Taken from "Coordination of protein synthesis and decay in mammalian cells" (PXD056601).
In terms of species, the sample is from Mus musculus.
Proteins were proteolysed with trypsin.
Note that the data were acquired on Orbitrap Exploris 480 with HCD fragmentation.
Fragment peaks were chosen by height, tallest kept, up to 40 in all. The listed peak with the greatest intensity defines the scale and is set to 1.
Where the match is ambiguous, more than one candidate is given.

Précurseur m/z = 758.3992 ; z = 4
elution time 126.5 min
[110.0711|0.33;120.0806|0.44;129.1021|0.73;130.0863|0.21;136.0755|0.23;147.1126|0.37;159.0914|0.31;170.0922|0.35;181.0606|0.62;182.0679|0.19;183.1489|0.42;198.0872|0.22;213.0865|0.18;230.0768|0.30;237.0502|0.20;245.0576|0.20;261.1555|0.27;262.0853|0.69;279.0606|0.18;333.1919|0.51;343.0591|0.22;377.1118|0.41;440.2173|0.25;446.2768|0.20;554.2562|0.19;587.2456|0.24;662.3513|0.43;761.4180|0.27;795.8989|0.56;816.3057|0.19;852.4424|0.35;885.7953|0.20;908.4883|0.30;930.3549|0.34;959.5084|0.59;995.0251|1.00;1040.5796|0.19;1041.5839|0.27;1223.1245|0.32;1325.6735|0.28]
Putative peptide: M(ox)EGIGLKKTPM(ox)GIILDALEQQEDNINK
Chance of being right: 60%
Runners-up: something unlisted (40%)
Annotation:
[110.0711|0.33 (unknown);120.0806|0.44 (unknown);129.1021|0.73 (y1-H2O);130.0863|0.21 (y1-NH3);136.0755|0.23 (unknown);147.1126|0.37 (y1);159.0914|0.31 (unknown);170.0922|0.35 (unknown);181.0606|0.62 (unknown);182.0679|0.19 (unknown);183.1489|0.42 (unknown);198.0872|0.22 (unknown);213.0865|0.18 (b2-CH4SO);230.0768|0.30 (unknown);237.0502|0.20 (unknown);245.0576|0.20 (unknown);261.1555|0.27 (y2);262.0853|0.69 (unknown);279.0606|0.18 (unknown);333.1919|0.51 (unknown);343.0591|0.22 (unknown);377.1118|0.41 (unknown);440.2173|0.25 (b5-CH4SO);446.2768|0.20 (unknown);554.2562|0.19 (unknown);587.2456|0.24 (unknown);662.3513|0.43 (unknown);761.4180|0.27 (unknown);795.8989|0.56 (unknown);816.3057|0.19 (unknown);852.4424|0.35 (unknown);885.7953|0.20 (unknown);908.4883|0.30 (unknown);930.3549|0.34 (unknown);959.5084|0.59 (unknown);995.0251|1.00 (unknown);1040.5796|0.19 (unknown);1041.5839|0.27 (unknown);1223.1245|0.32 (unknown);1325.6735|0.28 (unknown)]
Probable co-eluting peptide: NM(ox)DPLNDNIATLLHQSSDKFVSELWK/4 at m/z 758.62, with b2 262.0853, y2 333.1919, b3 377.1118, y3 446.2768, b5 587.2456, y5 662.3513, y6 761.4180, y7 908.4883, y11 1325.6735